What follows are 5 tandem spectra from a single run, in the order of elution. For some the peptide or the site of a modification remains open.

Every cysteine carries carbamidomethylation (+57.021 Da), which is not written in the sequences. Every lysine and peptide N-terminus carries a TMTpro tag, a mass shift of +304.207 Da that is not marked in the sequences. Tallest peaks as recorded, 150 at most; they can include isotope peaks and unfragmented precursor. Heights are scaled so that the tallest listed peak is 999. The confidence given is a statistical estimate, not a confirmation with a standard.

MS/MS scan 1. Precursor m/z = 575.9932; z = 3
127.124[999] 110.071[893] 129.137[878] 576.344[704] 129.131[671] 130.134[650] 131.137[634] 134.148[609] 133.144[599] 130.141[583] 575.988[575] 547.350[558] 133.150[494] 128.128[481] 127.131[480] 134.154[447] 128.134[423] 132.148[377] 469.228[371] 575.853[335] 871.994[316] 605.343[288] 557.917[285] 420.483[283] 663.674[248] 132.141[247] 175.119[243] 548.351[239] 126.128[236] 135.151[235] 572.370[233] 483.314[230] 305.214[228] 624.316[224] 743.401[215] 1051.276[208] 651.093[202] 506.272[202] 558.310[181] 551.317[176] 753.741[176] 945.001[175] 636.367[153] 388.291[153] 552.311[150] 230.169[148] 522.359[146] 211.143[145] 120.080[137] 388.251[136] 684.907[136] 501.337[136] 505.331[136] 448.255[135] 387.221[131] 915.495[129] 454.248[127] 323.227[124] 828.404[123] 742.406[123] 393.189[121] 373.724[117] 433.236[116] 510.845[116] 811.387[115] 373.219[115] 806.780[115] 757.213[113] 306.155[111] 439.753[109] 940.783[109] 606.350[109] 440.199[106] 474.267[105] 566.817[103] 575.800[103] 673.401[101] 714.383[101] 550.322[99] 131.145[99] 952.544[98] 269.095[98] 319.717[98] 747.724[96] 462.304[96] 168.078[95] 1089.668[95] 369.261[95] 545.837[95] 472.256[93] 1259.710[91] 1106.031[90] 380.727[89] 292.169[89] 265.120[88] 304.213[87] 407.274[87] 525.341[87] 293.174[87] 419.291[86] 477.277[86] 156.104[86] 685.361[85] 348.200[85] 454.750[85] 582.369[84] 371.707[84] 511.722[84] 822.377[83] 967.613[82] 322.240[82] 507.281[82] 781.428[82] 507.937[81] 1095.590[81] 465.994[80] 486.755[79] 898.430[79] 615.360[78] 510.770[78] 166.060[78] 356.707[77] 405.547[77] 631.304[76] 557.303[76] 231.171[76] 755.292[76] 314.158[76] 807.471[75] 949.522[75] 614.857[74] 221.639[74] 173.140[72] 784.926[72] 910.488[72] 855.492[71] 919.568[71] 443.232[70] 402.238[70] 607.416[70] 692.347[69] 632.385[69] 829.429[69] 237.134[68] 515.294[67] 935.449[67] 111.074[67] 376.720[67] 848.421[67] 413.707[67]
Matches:
1) M[Oxidation]LAHPLHVISMR as its M+1 isotope	0.75
2) something else	0.25
Ions assigned: [(110.071, "imm(H)"), (111.074, "imm(H) 13C"), (126.128, "reporter ion"), (127.124, "reporter ion"), (127.131, "reporter ion"), (128.128, "reporter ion"), (128.134, "reporter ion"), (129.131, "reporter ion"), (129.137, "reporter ion"), (130.134, "reporter ion"), (130.141, "reporter ion"), (131.137, "reporter ion"), (131.145, "reporter ion"), (132.141, "reporter ion"), (132.148, "reporter ion"), (133.144, "reporter ion"), (133.150, "reporter ion"), (134.148, "reporter ion"), (134.154, "reporter ion"), (135.151, "reporter ion"), (175.119, "y1"), (305.214, "cleaved tag"), (306.155, "y2"), (371.707, "y6(2+)"), (387.221, "b4(2+)"), (393.189, "y3"), (501.337, "b2-64"), (506.272, "y4"), (572.370, "b3-64"), (605.343, "y5"), (606.350, "y5 13C"), (636.367, "b3"), (742.406, "y6"), (855.492, "y7"), (919.568, "b6-64"), (952.544, "y8")]

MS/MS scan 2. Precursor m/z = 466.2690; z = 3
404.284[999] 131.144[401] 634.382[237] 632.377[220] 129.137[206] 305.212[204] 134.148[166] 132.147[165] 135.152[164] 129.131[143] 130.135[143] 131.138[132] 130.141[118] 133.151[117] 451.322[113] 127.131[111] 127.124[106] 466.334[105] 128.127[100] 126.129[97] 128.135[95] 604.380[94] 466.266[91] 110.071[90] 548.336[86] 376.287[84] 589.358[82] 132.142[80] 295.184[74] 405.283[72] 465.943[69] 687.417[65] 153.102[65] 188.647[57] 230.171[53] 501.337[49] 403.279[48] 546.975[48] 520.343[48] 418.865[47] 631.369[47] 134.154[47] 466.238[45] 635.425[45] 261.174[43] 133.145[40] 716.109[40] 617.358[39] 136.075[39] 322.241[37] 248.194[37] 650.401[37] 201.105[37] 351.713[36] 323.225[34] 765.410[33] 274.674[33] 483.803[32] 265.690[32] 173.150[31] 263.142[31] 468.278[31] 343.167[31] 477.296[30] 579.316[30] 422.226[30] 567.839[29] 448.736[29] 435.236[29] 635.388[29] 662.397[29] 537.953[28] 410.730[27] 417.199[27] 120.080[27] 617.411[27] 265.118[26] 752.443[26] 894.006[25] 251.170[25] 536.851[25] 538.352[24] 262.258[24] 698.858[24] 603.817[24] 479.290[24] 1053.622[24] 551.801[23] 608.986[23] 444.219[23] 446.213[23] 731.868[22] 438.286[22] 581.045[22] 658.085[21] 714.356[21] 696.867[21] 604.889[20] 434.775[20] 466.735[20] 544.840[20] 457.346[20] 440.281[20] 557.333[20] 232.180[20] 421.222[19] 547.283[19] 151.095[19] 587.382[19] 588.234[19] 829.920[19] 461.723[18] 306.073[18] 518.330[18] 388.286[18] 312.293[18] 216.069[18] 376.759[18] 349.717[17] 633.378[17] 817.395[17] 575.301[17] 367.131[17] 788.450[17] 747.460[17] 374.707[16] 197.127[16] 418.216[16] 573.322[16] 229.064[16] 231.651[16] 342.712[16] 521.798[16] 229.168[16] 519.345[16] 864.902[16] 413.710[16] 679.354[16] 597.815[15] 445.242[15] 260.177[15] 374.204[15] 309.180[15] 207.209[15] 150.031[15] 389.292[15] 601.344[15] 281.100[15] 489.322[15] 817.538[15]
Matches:
1) VPMMNS[Dehydrated]K	0.85
2) something else	0.15
Calculated monoisotopic mass: 1395.7864 Da
Precursor mass error: -0.8 ppm
Bond coverage: 6 of 6
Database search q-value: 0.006
From protein: Plasma protease C1 inhibitor (SERPING1, P05155)
Ions assigned: [(126.129, "reporter ion"), (127.124, "reporter ion"), (127.131, "reporter ion"), (128.127, "reporter ion"), (128.135, "reporter ion"), (129.131, "reporter ion"), (129.137, "reporter ion"), (130.135, "reporter ion"), (130.141, "reporter ion"), (131.138, "reporter ion"), (131.144, "reporter ion"), (132.142, "reporter ion"), (132.147, "reporter ion"), (133.145, "reporter ion"), (133.151, "reporter ion"), (134.148, "reporter ion"), (134.154, "reporter ion"), (135.152, "reporter ion"), (305.212, "cleaved tag"), (309.180, "y3-17(2+)"), (374.707, "y4-17(2+)"), (376.287, "a1"), (404.284, "b1"), (405.283, "b1 13C"), (448.736, "y5(2+)"), (451.322, "y1"), (501.337, "b2"), (520.343, "y2"), (604.380, "a3"), (617.358, "y3-17"), (632.377, "b3"), (633.378, "b3 13C"), (634.382, "y3"), (635.388, "y3 13C")]

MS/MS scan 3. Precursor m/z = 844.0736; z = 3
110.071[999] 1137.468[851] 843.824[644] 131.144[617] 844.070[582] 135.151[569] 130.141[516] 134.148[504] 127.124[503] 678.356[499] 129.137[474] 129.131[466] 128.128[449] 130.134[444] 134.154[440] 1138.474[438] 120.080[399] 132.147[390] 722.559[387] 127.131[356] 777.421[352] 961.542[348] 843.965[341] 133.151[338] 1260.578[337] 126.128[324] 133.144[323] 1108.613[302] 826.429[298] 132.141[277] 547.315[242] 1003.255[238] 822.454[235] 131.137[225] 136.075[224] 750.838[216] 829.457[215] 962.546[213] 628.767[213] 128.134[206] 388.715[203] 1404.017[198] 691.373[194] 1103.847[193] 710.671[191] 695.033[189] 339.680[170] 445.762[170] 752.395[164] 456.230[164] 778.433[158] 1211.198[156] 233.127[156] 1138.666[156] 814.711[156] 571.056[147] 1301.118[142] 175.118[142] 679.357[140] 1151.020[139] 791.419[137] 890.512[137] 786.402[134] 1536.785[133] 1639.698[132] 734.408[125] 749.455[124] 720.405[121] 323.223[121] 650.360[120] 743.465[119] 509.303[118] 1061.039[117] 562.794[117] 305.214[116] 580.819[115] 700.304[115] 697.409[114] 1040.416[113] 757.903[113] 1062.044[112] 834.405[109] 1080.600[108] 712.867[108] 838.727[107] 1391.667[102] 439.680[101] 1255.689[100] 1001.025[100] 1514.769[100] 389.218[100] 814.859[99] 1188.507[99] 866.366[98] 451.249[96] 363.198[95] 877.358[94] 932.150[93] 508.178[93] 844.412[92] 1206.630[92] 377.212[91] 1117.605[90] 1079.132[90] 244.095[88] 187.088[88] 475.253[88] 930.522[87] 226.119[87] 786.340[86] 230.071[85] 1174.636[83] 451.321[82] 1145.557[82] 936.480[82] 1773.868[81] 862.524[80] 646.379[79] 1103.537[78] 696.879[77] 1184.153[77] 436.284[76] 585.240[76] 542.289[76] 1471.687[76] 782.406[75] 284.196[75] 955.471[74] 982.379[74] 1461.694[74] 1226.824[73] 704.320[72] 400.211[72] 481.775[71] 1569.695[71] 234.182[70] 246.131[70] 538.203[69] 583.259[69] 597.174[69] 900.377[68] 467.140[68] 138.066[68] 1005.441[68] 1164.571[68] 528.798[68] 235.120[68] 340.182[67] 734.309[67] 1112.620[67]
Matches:
1) NQMVIAFFHPYCNAGGGGER as its M+1 isotope	0.99
Calculated monoisotopic mass: 2528.2014 Da
Bond coverage: 12 of 19
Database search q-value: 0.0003
From protein: GDP-Man:Man(3)GlcNAc(2)-PP-Dol alpha-1,2-mannosyltransferase (ALG11, Q2TAA5)
Ions assigned: [(110.071, "imm(H)"), (120.080, "imm(F)"), (126.128, "reporter ion"), (127.124, "reporter ion"), (127.131, "reporter ion"), (128.128, "reporter ion"), (128.134, "reporter ion"), (129.131, "reporter ion"), (129.137, "reporter ion"), (130.134, "reporter ion"), (130.141, "reporter ion"), (131.137, "reporter ion"), (131.144, "reporter ion"), (132.141, "reporter ion"), (132.147, "reporter ion"), (133.144, "reporter ion"), (133.151, "reporter ion"), (134.148, "reporter ion"), (134.154, "reporter ion"), (135.151, "reporter ion"), (136.075, "imm(Y)"), (175.118, "y1"), (284.196, "int. VIA"), (305.214, "cleaved tag"), (547.315, "b2"), (628.767, "y12-18(2+)"), (650.360, "a3"), (678.356, "b3"), (679.357, "b3 13C"), (696.879, "b9(2+)"), (700.304, "y8-17"), (704.320, "y19(3+)"), (777.421, "b4"), (877.358, "y9"), (890.512, "b5"), (955.471, "b13-17(2+)"), (961.542, "b6"), (962.546, "b6 13C"), (1040.416, "y10"), (1108.613, "b7"), (1137.468, "y11"), (1138.474, "y11 13C"), (1255.689, "b8"), (1639.698, "y15")]

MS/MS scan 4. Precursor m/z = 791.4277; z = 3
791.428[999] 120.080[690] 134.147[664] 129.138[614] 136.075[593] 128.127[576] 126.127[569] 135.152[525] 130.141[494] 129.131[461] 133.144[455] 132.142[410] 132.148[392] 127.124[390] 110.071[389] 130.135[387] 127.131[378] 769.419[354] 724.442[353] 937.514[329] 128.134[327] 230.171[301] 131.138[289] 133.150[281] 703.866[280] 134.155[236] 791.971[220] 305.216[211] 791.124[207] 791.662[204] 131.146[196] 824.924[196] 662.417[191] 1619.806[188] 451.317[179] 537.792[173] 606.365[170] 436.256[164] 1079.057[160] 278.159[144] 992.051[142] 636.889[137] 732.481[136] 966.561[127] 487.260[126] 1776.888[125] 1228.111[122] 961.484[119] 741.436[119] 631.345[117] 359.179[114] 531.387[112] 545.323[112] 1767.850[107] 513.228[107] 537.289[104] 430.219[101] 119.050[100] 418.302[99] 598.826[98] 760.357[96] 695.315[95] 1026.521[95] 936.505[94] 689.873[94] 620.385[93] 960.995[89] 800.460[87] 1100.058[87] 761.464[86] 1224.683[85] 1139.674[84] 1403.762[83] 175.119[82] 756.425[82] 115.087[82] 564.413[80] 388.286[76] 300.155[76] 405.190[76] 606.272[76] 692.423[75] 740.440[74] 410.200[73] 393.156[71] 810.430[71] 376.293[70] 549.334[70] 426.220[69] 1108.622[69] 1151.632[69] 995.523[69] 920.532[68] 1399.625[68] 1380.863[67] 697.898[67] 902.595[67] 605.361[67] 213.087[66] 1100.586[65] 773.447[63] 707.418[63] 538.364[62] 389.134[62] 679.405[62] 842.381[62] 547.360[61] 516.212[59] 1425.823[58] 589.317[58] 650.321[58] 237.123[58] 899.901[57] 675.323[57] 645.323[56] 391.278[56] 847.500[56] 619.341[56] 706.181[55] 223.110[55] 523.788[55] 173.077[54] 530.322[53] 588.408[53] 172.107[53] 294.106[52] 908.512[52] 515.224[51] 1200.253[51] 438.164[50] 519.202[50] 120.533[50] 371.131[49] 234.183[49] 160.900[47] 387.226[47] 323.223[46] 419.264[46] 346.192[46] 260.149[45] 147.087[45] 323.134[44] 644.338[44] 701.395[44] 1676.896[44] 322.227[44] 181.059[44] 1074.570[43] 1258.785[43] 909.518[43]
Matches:
1) MLGYPAHFGQLECLK	0.99
Calculated monoisotopic mass: 2371.2678 Da
Precursor mass error: -2.7 ppm
Bond coverage: 11 of 14
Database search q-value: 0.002
From protein: AP-1 complex subunit gamma-1 (AP1G1, O43747)
Ions assigned: [(110.071, "imm(H)"), (120.080, "imm(F)"), (126.127, "reporter ion"), (127.124, "reporter ion"), (127.131, "reporter ion"), (128.127, "reporter ion"), (128.134, "reporter ion"), (129.131, "reporter ion"), (129.138, "reporter ion"), (130.135, "reporter ion"), (130.141, "reporter ion"), (131.138, "reporter ion"), (131.146, "reporter ion"), (132.142, "reporter ion"), (132.148, "reporter ion"), (133.144, "reporter ion"), (133.150, "reporter ion"), (134.147, "reporter ion"), (134.155, "reporter ion"), (135.152, "reporter ion"), (136.075, "imm(Y)"), (305.216, "cleaved tag"), (436.256, "b1"), (451.317, "y1"), (537.792, "b7(2+)"), (549.334, "b2"), (564.413, "y2"), (606.365, "b3"), (703.866, "b10(2+)"), (707.418, "y3-17"), (724.442, "y3"), (769.419, "b4"), (791.428, "parent(3+)"), (824.924, "b12(2+)"), (909.518, "a6"), (937.514, "b6"), (961.484, "b14(2+)"), (966.561, "y5"), (1074.570, "b7"), (1151.632, "y7")]

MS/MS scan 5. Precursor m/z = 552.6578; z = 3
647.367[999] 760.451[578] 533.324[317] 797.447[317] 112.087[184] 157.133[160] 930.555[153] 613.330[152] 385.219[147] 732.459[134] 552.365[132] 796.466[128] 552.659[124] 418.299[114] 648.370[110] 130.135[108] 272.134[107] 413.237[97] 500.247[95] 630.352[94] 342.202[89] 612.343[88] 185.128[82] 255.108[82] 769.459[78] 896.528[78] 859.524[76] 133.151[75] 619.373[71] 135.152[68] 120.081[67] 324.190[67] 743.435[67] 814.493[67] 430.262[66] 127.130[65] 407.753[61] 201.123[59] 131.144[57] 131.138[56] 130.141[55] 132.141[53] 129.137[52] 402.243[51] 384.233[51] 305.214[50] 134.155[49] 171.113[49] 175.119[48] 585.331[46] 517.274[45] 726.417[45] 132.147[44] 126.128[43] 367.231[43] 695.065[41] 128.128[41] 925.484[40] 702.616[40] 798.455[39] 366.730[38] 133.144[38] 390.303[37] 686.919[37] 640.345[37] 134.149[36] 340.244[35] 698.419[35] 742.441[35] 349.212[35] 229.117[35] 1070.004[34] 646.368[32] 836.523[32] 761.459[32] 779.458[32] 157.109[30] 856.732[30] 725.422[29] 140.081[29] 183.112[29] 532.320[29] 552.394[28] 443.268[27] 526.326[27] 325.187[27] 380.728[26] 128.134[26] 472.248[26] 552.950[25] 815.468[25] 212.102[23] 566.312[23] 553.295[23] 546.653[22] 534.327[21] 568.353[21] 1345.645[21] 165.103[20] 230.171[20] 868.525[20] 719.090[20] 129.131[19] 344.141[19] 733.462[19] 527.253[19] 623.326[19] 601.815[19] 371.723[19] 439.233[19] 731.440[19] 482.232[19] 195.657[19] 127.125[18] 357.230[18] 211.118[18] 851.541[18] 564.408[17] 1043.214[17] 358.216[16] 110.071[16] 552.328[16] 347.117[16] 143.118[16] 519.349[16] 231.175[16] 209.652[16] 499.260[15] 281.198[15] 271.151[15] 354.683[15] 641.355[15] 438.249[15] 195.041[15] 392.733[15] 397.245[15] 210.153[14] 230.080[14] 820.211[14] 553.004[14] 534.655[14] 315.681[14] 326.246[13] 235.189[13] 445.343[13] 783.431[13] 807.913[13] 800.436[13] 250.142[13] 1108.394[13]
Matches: unidentified

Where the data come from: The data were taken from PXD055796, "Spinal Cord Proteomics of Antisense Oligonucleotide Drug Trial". The specimen is from Homo sapiens. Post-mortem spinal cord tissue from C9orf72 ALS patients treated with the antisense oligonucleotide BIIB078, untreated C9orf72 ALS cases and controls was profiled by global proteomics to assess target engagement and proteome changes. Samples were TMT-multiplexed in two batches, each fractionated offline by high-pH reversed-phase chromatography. Sample conditions: run type: fraction series; material: spinal cord tissue; extract: high-pH reversed-phase peptide fraction; fraction: 24. The protease used was trypsin. For these measurements the instrument was Orbitrap Astral and fragmentation was done by HCD.